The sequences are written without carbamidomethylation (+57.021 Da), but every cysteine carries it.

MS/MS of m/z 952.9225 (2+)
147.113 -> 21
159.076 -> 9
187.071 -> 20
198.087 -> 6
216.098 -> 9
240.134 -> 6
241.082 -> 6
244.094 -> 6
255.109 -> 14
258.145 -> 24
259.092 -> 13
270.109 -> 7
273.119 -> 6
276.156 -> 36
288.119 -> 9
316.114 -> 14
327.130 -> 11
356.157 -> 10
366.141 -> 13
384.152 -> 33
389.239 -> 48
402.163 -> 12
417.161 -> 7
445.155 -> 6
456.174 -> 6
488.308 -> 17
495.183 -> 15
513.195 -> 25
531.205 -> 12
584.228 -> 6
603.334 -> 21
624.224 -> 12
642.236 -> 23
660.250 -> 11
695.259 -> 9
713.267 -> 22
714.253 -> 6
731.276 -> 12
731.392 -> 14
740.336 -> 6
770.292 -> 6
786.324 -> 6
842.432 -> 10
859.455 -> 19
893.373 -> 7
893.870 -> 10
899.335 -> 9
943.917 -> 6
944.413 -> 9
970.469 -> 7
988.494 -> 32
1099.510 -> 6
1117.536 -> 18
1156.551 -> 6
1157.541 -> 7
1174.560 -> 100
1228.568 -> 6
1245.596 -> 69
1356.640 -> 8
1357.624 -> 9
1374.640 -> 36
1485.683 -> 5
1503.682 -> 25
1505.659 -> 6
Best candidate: GGTGEEEAGEEQQDVIEK
Probability: 99%
Mods: none
Chemical formula: C76H121N21O36
Share of listed intensity explained: 84%
From protein: TLDc domain-containing protein (Esi_0010_0088, D8LBZ9)
Species: Ectocarpus siliculosus
Residues the ladder does not order: G1-T3
Labelled peaks: 147.11 = y1+ | 159.08 = internal GT | 187.07 = internal GE | 198.09 = b3-H2O+ | 216.10 = b3+ | 241.08 = internal EE-H2O | 244.09 = internal QD | 255.11 = b4-H2O+ | 258.15 = y2-H2O+ | 259.09 = internal EE | 270.11 = internal TGE-H2O | 273.12 = b4+ | 276.16 = y2+ | 288.12 = internal TGE | 316.11 = internal GEE | 384.15 = b5-H2O+ | 389.24 = y3+ | 402.16 = b5+ | 417.16 = internal TGEE | 445.16 = internal GEEE | 488.31 = y4+ | 513.20 = b6-H2O+ | 531.21 = b6+ | 603.33 = y5+ | 642.24 = b7-H2O+ | 660.25 = b7+ | 713.27 = b8-H2O+ | 731.39 = y6+ | 770.29 = b9-H2O+ | 842.43 = y7-NH3+ | 859.46 = y7+ | 899.34 = b10-H2O+ | 943.92 = prec-H2O++ | 944.41 = prec-NH3++ | 988.49 = y8+ | 1117.54 = y9+ | 1156.55 = y10-H2O+ | 1157.54 = y10-NH3+ | 1174.56 = y10+ | 1228.57 = y11-NH3+ | 1245.60 = y11+ | 1356.64 = y12-H2O+ | 1357.62 = y12-NH3+ | 1374.64 = y12+ | 1485.68 = y13-H2O+ | 1503.68 = y13+

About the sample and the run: Species of origin: Ectocarpus siliculosus. Sample conditions: strain: Ec32; material: histones from isolated nuclei; extract: acid-extracted histones, SDS-PAGE gel band, protease digest. The proteins had been digested by trypsin. Fragmentation by HCD; spectra measured on Q Exactive HF-X.